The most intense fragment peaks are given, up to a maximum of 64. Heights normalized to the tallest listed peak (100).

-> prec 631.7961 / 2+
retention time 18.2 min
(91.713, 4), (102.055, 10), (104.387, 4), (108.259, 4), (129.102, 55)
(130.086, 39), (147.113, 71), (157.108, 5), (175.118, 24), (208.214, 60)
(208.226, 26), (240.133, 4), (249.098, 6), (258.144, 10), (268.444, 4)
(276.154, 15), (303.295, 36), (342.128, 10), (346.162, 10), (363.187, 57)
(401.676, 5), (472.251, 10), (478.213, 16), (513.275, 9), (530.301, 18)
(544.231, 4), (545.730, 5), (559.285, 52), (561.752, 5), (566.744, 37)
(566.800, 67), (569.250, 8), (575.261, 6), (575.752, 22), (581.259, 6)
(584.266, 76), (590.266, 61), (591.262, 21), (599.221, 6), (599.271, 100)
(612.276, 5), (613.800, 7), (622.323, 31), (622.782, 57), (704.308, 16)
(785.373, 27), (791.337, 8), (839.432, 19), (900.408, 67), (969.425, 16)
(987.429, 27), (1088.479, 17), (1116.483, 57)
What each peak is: imm(E) (102.055), y1-H2O (129.102), y1-NH3 (130.086), y1 (147.113), y2-H2O (258.144), y2 (276.154), int(PED) (342.128), y3-NH3 (346.162), y3 (363.187), b4 (472.251), y4 (478.213), b5 (559.285), p-H2O^2 (622.782), y6 (704.308), b7 (785.373), y7 (791.337), b8 (900.408), b9-H2O (969.425), b9 (987.429), y10-H2O (1088.479), b10 (1116.483)
Candidate peptides:
  RESVSPEDSEK [near certain]
Molecular formula: C50H83N15O23 | Precursor error: -0.8 ppm | Matched intensity: 48% | Backbone bonds with an ion: 6 of 10 | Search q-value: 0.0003 | From protein: Replication factor C subunit 1 (Rfc1, P35601) | Residues: 361-371

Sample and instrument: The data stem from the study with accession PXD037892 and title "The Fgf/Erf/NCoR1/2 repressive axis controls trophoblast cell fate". Species: Mus musculus. Sample details: strain: TSGFP trophoblast stem cell line; material: trophoblast stem cells; genotype: Tbl1x-3xFlag overexpression; treatment: PD0325901; dose: 3 µM; extract: anti-FLAG co-immunoprecipitation of nuclear extract, on-bead digest; method: Q Exactive HF. Protease: trypsin. Fragment ions were generated by HCD.